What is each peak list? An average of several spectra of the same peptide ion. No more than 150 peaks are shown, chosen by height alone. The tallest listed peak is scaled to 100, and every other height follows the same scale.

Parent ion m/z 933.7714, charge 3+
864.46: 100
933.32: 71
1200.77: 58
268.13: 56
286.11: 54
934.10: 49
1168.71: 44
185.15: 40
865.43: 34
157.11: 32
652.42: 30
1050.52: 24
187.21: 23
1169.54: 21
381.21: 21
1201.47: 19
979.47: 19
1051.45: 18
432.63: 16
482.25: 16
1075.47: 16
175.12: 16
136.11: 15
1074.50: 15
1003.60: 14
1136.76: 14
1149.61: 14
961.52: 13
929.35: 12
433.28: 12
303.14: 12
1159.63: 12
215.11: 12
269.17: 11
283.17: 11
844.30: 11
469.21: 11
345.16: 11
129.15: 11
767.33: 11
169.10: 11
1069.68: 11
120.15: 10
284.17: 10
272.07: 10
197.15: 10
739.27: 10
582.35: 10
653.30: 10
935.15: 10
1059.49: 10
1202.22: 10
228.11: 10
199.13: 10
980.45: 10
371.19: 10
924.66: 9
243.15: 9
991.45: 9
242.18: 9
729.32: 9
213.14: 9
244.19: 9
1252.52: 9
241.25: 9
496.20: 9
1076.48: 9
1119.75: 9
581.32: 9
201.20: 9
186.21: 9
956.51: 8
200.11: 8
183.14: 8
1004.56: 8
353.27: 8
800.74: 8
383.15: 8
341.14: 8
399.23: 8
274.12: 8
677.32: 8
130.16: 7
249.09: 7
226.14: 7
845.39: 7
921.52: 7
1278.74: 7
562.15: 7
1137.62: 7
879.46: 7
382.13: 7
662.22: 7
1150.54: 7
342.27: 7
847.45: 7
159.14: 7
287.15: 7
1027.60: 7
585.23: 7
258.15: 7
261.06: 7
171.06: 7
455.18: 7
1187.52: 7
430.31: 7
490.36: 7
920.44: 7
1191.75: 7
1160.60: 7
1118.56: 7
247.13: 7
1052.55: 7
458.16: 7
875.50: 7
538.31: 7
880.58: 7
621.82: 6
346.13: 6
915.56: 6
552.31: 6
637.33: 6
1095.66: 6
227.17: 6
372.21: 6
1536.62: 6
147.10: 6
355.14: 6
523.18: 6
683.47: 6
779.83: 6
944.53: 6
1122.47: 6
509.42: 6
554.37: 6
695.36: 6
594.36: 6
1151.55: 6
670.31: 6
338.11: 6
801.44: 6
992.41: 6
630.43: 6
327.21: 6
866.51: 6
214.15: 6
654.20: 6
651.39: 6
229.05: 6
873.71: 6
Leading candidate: AITLPGQ(+0.98)GEIMDM(+15.99)M(+15.99)EVADPDAVHAVR
Confidence in the match: 65%
Next best: AITLPGQ(+0.98)GEIM(+15.99)DMM(+15.99)EVADPDAVHAVR 15%; AITLPGQ(+0.98)GEIM(+15.99)DM(+15.99)MEVADPDAVHAVR 15%
The site of the modification is ambiguous.
Fragment annotation (first sequence):
a2 or y1-18	157.11
y1	175.12
b2	185.15
a3	258.15
b3-18	268.13
y2	274.12
b3	286.11
y3	345.16
b4-18	381.21
b4-18 M+1	382.13
b4	399.23
y4	482.25
b5	496.20
y5	581.32
y6	652.42
y6 M+1	653.30
b8	739.27
y7	767.33
y15^2+	844.30
y8-17	847.45
y8	864.46
y8 M+1	865.43
b16^2+	875.50
y9-18	961.52
y9	979.47
y9 M+1	980.45
y10	1050.52
y10 M+1	1051.45
y19^2+	1059.49
b20^2+	1074.50
y11	1149.61
b22^2+	1159.63
y22^2+	1200.77
y12	1278.74

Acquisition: The biological material was derived from Zea mays. How were the ions fragmented? By HCD. Fragments were measured at unit resolution, so match them within 0.5 m/z.